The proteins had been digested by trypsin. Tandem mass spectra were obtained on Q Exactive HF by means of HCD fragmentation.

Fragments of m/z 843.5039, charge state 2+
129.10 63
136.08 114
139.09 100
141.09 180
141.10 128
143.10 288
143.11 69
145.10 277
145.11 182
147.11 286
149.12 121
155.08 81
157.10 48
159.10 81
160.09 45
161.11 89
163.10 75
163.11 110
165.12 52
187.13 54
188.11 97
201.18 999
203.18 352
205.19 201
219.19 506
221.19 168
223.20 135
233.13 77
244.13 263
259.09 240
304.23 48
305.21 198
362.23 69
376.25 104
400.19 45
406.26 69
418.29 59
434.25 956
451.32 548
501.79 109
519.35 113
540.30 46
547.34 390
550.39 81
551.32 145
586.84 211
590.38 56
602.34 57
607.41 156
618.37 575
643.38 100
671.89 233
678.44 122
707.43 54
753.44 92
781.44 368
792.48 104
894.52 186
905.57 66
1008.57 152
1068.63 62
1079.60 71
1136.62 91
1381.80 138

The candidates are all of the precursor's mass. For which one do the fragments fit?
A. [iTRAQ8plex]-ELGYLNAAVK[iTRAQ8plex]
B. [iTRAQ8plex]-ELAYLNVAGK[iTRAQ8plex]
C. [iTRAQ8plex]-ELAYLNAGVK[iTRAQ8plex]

Choice C ([iTRAQ8plex]-ELAYLNAGVK[iTRAQ8plex]).

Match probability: 0.99
Labelled peaks:
- 434.25: b1
- 618.37: b3
- 451.32: y1
- 547.34: b2
- 781.44: b4
- 305.21: whole tag
- 894.52: b5
- 607.41: y3
- 1008.57: b6
- 678.44: y4
- 136.08: imm. Y
- 519.35: a2
- 792.48: y5
- 753.44: a4
- 1136.62: b8
- 550.39: y2
- 1079.60: b7
- 406.26: a1
- 905.57: y6
- 1068.63: y7
- 590.38: a3